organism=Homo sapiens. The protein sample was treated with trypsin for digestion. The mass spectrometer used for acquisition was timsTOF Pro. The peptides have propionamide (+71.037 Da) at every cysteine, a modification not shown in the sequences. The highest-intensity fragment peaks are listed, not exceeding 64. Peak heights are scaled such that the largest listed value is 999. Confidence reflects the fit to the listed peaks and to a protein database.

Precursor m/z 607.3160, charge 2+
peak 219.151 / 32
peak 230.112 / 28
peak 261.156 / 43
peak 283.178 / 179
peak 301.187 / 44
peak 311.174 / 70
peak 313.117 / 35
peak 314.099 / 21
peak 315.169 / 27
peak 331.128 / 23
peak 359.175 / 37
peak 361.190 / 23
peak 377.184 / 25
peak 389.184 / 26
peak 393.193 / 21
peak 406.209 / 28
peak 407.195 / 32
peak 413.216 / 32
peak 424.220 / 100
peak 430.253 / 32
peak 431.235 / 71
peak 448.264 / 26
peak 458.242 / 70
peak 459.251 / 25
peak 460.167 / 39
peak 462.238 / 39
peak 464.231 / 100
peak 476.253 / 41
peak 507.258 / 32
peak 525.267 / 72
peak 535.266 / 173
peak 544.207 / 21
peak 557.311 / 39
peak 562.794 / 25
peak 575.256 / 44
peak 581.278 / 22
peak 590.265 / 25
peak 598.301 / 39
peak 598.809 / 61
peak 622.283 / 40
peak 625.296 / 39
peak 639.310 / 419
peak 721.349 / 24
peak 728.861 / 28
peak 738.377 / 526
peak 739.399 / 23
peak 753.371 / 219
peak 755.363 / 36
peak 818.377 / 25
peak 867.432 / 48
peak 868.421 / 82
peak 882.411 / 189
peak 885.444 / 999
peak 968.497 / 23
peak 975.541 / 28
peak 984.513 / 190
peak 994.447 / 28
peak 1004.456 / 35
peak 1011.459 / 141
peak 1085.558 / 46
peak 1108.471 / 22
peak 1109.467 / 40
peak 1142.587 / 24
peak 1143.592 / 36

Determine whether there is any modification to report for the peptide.
No modification to report.

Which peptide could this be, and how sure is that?
* AGTVFVNTYNK: confident, 99%

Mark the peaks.
b_3 at 230.112, y_2 at 261.156, b_4-H2O at 311.174, internal VNT at 315.169, y_3-H2O at 406.209, y_3-NH3 at 407.195, y_3 at 424.220, b_5-H2O at 458.242, internal FVNT at 462.238, b_5 at 476.253, y_4-H2O at 507.258, y_4 at 525.267, b_6-H2O at 557.311, y_10-H2O²⁺ at 562.794, p-H2O²⁺ at 598.301, p-NH3²⁺ at 598.809, y_5-NH3 at 622.283, y_5 at 639.310, y_6-NH3 at 721.349, y_6 at 738.377, y_7-H2O at 867.432, y_7-NH3 at 868.421, y_7 at 885.444, y_8 at 984.513, y_9 at 1085.558, y_10 at 1142.587

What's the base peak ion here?
What appears at m/z 885.444 is y_7, namely the last 7 residues (FVNTYNK), charge 1+.

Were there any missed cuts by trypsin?
Zero missed sites.

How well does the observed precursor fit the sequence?
Theory gives m/z 607.3142; the error is then +2.9 ppm.